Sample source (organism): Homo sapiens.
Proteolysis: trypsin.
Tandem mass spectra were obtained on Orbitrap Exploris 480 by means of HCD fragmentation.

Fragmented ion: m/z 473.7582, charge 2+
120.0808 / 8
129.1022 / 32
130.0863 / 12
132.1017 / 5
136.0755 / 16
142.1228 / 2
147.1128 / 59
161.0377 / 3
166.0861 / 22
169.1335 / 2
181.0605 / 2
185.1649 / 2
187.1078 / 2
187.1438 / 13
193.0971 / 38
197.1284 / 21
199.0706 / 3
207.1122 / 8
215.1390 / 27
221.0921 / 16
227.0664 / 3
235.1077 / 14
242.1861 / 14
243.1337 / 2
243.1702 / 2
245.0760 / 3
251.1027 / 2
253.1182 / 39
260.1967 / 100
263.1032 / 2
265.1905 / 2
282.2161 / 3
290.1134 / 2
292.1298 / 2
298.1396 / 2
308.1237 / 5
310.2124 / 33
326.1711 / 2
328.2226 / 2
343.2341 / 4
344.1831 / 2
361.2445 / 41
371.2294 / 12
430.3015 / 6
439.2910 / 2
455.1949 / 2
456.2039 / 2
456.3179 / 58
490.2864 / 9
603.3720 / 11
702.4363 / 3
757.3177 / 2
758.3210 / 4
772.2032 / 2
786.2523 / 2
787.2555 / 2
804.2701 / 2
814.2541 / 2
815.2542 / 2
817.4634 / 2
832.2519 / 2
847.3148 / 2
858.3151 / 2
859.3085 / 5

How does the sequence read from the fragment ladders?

For precursor m/z 473.7582 and charge 2+: neutral mass 945.502 Da.

We read the y series from the C-terminus, starting from water plus a proton (19.018):
y1 147.1128: +128.0950 = K
y2 260.1967: +113.0839 = L/I
y3 361.2445: +101.0478 = T
y4 490.2864: +129.0419 = E
y5 603.3720: +113.0856 = L/I
y6 702.4363: +99.0643 = V
y7 817.4634: +115.0271 = D
Subtract the last y ion from the whole peptide (MH+): 129.05 = E

The peptide that matches is EDVIETIK, with a calculated mass of 945.502 Da. The ladders do not distinguish L from I.

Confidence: 0.99
Fragment assignments: 129.1022 -> y1-18, 130.0863 -> y1-17, 147.1128 -> y1, 227.0664 -> b2-18, 242.1861 -> y2-18, 243.1702 -> y2-17, 245.0760 -> b2, 260.1967 -> y2, 326.1711 -> int IET-18, 343.2341 -> y3-18, 344.1831 -> int IET, 361.2445 -> y3, 490.2864 -> y4, 603.3720 -> y5, 702.4363 -> y6, 817.4634 -> y7